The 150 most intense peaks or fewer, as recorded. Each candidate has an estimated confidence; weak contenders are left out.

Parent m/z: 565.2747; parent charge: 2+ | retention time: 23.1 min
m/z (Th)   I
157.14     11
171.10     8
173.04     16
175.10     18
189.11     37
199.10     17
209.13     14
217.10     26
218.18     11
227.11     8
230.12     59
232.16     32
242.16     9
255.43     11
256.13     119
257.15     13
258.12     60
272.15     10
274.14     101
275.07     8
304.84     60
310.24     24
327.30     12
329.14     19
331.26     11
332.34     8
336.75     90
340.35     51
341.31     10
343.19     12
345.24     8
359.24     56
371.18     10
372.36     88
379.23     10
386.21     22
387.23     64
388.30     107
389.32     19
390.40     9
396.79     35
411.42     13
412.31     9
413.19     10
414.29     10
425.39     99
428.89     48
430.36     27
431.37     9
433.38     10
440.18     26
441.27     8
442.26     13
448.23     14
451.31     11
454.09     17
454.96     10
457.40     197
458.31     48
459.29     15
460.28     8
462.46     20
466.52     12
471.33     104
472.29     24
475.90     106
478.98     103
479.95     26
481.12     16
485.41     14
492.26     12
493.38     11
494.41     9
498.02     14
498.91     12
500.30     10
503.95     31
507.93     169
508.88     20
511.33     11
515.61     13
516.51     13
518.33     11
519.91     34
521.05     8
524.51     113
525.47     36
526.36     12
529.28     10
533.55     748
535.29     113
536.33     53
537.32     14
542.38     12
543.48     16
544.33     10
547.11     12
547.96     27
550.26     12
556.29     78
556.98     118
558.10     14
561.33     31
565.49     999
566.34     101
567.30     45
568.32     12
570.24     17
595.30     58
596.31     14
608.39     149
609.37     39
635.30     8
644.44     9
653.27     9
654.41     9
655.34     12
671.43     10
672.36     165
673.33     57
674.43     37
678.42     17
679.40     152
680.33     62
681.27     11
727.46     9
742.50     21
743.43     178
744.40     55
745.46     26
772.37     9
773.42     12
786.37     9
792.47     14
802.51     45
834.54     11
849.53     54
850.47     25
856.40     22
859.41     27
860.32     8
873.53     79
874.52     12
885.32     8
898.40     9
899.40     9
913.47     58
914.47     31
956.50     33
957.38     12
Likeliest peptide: DTGLAHM[+15.9949]GVGR
P(correct): 0.99
Mods: oxidation on M7
Calculated mass: 1128.5346 Da
Error: +0.2 ppm
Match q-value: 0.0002
Precursor neutral mass: 1128.535 Da
Order not shown by the fragments: G8-V9
Marked peaks:
175.10: y1+
189.11: a2+
199.10: b2-H2O+
217.10: b2+
232.16: y2+
256.13: b3-H2O+
274.14: b3+
336.75: y6++
359.24: a4+
372.36: y7++
387.23: b4+
388.30: y4+
389.32: y4+ isotope
440.18: b5-H2O+
441.27: b5-H2O+ isotope
457.40: y9++
458.31: b5+
459.29: b5+ isotope
507.93: y10++
535.29: y5+
536.33: y5+ isotope
556.29: p-H2O++
595.30: b6+
596.31: b6+ isotope
672.36: y6+
673.33: y6+ isotope
742.50: b7+
743.43: y7+
744.40: y7+ isotope
856.40: y8+
913.47: y9+
914.47: y9+ isotope

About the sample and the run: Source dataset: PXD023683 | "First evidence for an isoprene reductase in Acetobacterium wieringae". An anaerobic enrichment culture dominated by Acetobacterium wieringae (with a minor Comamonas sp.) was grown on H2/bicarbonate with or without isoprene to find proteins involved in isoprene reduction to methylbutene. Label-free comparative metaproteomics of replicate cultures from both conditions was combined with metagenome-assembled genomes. Proteins were digested with trypsin. Spectra were recorded on Orbitrap Fusion Lumos using HCD fragmentation. Low-resolution MS/MS; allow 0.5 m/z on fragment masses.